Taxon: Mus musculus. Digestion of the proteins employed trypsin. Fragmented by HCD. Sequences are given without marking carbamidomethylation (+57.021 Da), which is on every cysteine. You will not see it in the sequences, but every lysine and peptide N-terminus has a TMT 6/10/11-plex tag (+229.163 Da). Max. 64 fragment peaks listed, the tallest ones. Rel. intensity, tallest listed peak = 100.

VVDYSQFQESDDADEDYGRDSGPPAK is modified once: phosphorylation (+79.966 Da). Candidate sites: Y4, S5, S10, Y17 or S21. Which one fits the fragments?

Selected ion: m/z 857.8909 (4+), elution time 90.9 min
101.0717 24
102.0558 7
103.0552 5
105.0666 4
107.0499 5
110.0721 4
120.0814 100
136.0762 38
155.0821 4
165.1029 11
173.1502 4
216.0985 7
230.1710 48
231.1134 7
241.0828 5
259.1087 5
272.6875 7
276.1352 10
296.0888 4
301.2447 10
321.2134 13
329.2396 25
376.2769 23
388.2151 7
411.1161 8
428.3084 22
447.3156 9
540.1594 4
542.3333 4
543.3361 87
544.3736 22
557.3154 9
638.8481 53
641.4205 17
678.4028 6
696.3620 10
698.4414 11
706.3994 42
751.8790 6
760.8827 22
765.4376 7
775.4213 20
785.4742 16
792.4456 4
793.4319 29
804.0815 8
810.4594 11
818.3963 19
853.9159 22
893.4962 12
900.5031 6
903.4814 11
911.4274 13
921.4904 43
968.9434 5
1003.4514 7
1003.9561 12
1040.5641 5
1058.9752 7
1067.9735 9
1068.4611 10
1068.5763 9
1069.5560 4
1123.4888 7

S10 bears the modification, and the peptide is VVDYSQFQES[Phospho]DDADEDYGRDSGPPAK. Take b5 at 793.4319 and b6 at 921.4904: this evidence fits S10 and not S5. Looking at b4 at 706.3994, b5 at 793.4319 and b6 at 921.4904, the match is with S10, not with Y4. Ion(s) y10++ at 638.8481, y12++ at 760.8827 and y14++ at 853.9159: match for S10, no match for Y17.

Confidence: firm, 99%
Fragment ions:
mz,ion
101.0717,imm. Q
102.0558,imm. E
120.0814,imm. F
136.0762,imm. Y
155.0821,internal-GP
216.0985,internal-SQ
230.1710,cleaved tag
272.6875,y3++
276.1352,internal-QF
301.2447,a1
321.2134,y4++
329.2396,b1
376.2769,y1
428.3084,b2
447.3156,y2
543.3361,b3
557.3154,y9++
638.8481,y10++
641.4205,y4
678.4028,a4
696.3620,y11++
698.4414,y5
706.3994,b4
751.8790,y12-H2O++
760.8827,y12++
765.4376,a5
775.4213,b5-H2O
785.4742,y6
793.4319,b5
818.3963,y13++
853.9159,y14++
893.4962,a6
900.5031,y7
903.4814,b6-H2O
911.4274,y15++
921.4904,b6
968.9434,y16++
1003.4514,y17-H3PO4++
1003.9561,y17-H3PO4++ M+1
1067.9735,y18-H3PO4++